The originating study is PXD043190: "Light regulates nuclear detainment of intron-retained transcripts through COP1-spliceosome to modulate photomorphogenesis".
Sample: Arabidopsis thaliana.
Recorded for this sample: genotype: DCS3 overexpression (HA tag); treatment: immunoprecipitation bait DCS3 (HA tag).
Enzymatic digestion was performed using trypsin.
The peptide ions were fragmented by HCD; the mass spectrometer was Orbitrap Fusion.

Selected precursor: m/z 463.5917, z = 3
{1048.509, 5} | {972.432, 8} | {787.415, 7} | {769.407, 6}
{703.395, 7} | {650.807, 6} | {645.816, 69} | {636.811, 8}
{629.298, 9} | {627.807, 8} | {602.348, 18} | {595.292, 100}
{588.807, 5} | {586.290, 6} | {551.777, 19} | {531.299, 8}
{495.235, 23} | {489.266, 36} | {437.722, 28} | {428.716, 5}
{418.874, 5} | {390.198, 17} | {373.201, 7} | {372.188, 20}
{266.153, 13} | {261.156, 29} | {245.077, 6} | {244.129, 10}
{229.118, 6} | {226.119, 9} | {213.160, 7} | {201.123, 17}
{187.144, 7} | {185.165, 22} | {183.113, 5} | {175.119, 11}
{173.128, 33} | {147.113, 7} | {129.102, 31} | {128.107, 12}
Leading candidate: VLKDETTLVENK
Confidence: 0.99
Calculated mass: 1387.7559 Da
Error: -1.9 ppm
Intensity explained: 35%
Backbone bonds with an ion: 8 of 11
Order taken from the database: V1-L2, D4-T6
Explained peaks: [(129.102, "y1-H2O"), (147.113, "y1"), (185.165, "a2"), (213.160, "b2"), (244.129, "y2-NH3"), (261.156, "y2"), (372.188, "y3-H2O"), (390.198, "y3"), (489.266, "y4"), (588.807, "y10++"), (602.348, "y5"), (703.395, "y6"), (769.407, "b7-H2O"), (787.415, "b7"), (1048.509, "y9")]